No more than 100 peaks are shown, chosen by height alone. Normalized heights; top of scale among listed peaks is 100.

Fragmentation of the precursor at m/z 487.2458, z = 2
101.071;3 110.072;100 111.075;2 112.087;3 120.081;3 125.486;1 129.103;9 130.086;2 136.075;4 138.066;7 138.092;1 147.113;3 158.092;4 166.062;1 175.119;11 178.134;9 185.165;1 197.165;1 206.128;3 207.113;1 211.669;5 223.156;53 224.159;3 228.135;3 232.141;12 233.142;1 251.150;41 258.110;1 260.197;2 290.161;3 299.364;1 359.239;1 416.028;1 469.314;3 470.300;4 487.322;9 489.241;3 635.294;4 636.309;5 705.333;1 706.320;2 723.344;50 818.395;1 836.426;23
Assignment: HLSFQEGR (0.99)
PTMs: none
Error: -0.7 ppm
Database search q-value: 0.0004
Source protein: Rqc2 homolog RqcH (rqcH, O34693)
Residues: 184-191
Protein's organism: Bacillus subtilis
Stretches of unproven order: Q5-E6
Fragment ions: 101.071 Imm-Q; 110.072 Imm-H; 111.075 Imm-H 13C; 112.087 Imm-R-NH3; 120.081 Imm-F; 158.092 y1-NH3; 175.119 y1; 223.156 a2; 224.159 a2 13C; 232.141 y2; 233.142 y2 13C; 251.150 b2; 258.110 internal QE; 489.241 y4; 636.309 y5; 705.333 y6-H2O; 706.320 y6-NH3; 723.344 y6; 836.426 y7

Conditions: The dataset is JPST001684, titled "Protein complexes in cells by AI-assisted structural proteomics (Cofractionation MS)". Organism of origin: Bacillus subtilis subsp. subtilis str. 168. The proteins had been digested by trypsin. Acquisition instrument: Q Exactive.